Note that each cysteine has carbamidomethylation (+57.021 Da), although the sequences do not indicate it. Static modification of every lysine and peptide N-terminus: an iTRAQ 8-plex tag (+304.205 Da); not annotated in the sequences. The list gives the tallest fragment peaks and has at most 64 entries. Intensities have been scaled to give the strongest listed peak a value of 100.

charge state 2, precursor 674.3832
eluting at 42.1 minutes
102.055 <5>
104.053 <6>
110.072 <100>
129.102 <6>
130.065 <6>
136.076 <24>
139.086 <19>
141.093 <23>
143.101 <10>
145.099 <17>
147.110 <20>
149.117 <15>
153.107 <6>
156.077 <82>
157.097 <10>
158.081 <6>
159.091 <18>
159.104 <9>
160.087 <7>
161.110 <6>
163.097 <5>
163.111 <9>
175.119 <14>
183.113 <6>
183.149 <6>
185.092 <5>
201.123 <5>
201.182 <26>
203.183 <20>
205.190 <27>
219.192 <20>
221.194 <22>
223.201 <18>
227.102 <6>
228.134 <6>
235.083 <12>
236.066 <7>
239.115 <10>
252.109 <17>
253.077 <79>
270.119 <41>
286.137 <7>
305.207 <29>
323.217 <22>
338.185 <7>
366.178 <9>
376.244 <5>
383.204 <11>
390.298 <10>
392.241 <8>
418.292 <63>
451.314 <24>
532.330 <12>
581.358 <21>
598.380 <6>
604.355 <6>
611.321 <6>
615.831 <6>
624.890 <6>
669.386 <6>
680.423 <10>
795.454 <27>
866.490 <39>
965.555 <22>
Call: IYVDAVINH (prob. 0.99)
Modifications: only the fixed ones
Mass error: +1.3 ppm
Explained intensity: 44%
Measured neutral mass: 1346.752 Da
Residues whose order the peaks leave open: none
Labelled peaks: {"156.077": "y1", "270.119": "y2", "383.204": "y3", "418.292": "b1", "581.358": "b2", "680.423": "b3", "795.454": "b4", "866.490": "b5", "965.555": "b6", "252.109": "y2-H2O", "366.178": "y3-NH3", "390.298": "a1", "228.134": "int. IN", "286.137": "int. VDA", "110.072": "immonium H", "136.076": "immonium Y"}

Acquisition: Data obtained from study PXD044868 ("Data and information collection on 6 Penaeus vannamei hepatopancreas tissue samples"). The sample derives from Penaeus vannamei. Shrimp (Penaeus vannamei) were injected with dsRNA against interferon regulatory factor (PvIRF) or control EGFP dsRNA, then infected with white spot syndrome virus 12 h later. Hepatopancreas was collected 12 h after infection, pooled into three subgroups per group, and profiled by iTRAQ quantitative proteomics. Sample details: material: hepatopancreas; treatment: white spot syndrome virus infection; time: 12 h post infection. Protein digestion was performed with trypsin. The data come from Q Exactive HF.